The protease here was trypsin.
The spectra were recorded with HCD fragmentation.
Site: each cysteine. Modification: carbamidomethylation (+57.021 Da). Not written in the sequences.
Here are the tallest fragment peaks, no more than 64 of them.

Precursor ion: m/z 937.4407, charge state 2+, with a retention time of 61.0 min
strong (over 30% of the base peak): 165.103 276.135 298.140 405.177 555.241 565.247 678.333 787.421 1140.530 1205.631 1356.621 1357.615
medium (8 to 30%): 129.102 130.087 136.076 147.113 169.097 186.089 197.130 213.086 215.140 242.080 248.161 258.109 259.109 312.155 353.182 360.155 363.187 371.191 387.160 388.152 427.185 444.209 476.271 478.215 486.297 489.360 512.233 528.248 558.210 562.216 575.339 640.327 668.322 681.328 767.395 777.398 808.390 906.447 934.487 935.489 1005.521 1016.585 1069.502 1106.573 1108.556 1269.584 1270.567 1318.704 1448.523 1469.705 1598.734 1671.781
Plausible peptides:
1. FQEISEAYEVLSDDTK, 0.99
Modifications: none
Formula: C82H124N18O32
Explained intensity: 53%
Backbone bonds with an ion: 14 of 15
Precursor neutral mass: 1872.867 Da
Peak labels:
129.102  y1-18
130.087  y1-17
136.076  imm Y
147.113  y1
248.161  y2
258.109  int(QE)
259.109  b2-17
276.135  b2
353.182  int(QEI-18)
363.187  y3
371.191  int(QEI)
388.152  b3-17
405.177  b3
478.215  y4
565.247  y5
678.333  y6
777.398  y7
906.447  y8
1069.502  y9
1140.530  y10
1269.584  y11
1356.621  y12
1357.615  y12 M+1
1469.705  y13
1598.734  y14